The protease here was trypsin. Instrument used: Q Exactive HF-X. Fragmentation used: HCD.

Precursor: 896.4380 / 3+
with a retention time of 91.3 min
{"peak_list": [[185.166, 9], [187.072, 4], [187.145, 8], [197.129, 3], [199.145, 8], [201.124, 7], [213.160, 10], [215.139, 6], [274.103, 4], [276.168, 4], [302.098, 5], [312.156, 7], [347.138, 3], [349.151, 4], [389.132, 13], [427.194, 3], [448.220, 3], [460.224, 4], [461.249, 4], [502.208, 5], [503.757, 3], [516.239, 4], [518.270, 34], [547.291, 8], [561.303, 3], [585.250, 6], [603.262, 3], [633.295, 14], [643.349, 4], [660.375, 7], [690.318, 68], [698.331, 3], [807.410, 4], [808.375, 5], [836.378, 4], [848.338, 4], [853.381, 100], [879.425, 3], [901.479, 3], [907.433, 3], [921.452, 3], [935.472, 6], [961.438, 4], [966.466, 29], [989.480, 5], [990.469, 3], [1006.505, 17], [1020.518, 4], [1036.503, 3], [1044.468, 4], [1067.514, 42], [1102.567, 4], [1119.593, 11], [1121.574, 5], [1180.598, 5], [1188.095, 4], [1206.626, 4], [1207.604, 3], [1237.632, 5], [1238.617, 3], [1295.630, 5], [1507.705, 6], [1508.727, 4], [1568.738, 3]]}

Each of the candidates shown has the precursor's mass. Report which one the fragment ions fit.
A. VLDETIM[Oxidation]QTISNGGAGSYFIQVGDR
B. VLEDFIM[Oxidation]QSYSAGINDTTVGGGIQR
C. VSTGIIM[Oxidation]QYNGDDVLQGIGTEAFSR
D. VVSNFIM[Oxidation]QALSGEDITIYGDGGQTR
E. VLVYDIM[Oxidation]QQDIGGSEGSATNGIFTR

D.

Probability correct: 0.99
Assignments: 853.381 -> y8, 690.318 -> y7, 1067.514 -> y10, 518.270 -> y5, 966.466 -> y9, 1006.505 -> b9, 633.295 -> y6, 389.132 -> internal SGED, 1119.593 -> b10, 547.291 -> b5, 187.145 -> internal IT-28, 199.145 -> b2, 660.375 -> b6, 201.124 -> internal LS, 215.139 -> internal IT, 1507.705 -> b14, 935.472 -> b8, 302.098 -> internal GED, 989.480 -> b9-17, 1180.598 -> y11, 1295.630 -> y12, 461.249 -> y4, 1206.626 -> b11, 1102.567 -> b10-17, 643.349 -> b6-17, 349.151 -> internal SNF, 274.103 -> internal SGE, 187.072 -> internal GE, 276.168 -> y2, 460.224 -> internal IM[Oxidation]QA, 807.410 -> b7, 347.138 -> internal M[Oxidation]QA, 427.194 -> y8^2, 448.220 -> internal VSNF, 197.129 -> internal IT-18